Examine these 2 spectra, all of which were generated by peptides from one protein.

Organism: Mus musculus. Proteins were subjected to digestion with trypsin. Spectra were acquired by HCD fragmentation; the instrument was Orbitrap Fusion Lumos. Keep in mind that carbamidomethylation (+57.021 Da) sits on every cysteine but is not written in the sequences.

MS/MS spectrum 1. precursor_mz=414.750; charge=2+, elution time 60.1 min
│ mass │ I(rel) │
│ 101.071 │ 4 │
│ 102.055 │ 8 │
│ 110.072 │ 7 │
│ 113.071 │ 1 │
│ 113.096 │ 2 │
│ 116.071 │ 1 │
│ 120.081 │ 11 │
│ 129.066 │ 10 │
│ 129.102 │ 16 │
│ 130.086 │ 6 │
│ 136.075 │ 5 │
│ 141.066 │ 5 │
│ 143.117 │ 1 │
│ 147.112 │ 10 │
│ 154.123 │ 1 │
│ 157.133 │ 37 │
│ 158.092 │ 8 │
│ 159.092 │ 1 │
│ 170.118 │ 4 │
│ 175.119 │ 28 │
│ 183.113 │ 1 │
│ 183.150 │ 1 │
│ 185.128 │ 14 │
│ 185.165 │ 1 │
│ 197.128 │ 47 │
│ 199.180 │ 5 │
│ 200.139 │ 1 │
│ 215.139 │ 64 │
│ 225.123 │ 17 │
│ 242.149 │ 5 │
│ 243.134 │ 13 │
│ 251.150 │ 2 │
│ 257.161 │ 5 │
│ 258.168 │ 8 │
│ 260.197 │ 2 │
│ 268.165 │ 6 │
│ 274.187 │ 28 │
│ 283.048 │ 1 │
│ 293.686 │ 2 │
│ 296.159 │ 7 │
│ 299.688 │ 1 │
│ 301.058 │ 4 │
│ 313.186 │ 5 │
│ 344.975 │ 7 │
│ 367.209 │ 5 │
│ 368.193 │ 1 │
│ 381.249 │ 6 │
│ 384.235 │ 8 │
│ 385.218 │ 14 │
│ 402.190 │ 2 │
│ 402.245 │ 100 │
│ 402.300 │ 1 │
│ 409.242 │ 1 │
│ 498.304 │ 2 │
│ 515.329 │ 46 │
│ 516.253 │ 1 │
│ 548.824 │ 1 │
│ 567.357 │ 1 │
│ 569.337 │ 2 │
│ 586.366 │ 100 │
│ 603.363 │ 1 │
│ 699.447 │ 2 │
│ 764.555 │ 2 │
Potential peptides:
  ELAIQVR, 99%
Peaks accounted for: y1 = 175.119; y2 = 274.187; y3 = 402.245; y4 = 515.329; y4++ = 258.168; y5 = 586.366; y5++ = 293.686; y6 = 699.447; b2 = 243.134; y1-NH3 = 158.092; y2-NH3 = 257.161; y3-H2O = 384.235; y3-NH3 = 385.218; y4-NH3 = 498.304; y5-NH3 = 569.337; b2-H2O = 225.123; b3-H2O = 296.159; b4-H2O = 409.242; a1 = 102.055; a2 = 215.139; int. LA-CO = 157.133; int. LA = 185.128; int. IQ = 242.149; int. AIQ = 313.186; immonium Q = 101.071

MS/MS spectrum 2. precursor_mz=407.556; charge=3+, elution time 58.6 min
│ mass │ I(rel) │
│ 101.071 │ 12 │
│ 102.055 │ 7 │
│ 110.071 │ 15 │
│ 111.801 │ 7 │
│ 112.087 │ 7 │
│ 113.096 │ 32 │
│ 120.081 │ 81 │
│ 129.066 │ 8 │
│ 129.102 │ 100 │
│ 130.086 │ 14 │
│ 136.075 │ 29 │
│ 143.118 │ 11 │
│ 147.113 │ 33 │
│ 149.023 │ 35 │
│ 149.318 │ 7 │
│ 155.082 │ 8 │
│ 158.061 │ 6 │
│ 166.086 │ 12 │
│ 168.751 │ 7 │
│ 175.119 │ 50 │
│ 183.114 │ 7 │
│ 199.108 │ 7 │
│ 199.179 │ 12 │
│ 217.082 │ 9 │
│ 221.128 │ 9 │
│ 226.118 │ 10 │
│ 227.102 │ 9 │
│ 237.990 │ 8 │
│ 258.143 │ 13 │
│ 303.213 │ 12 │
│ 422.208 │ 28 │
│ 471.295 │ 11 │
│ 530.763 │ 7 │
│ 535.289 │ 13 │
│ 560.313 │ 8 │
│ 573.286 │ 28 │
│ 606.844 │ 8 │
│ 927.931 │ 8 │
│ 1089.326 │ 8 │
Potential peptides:
  TDKLDLLM(ox)QK, 99%
Peaks accounted for: y1 = 147.113; y3 = 422.208; y4 = 535.289; y9++ = 560.313; b2 = 217.082; b5 = 573.286; y1-H2O = 129.102; y1-NH3 = 130.086; y2-NH3 = 258.143; y4-CH4SO = 471.295; immonium Q = 101.071

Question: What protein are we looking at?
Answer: ATP-dependent RNA helicase DDX24 (Ddx24, Q9ESV0).

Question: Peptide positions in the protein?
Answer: ELAIQVR (398-404), TDKLDLLMQK (532-541).

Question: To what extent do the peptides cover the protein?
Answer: Covered residues: 17/857 (2%).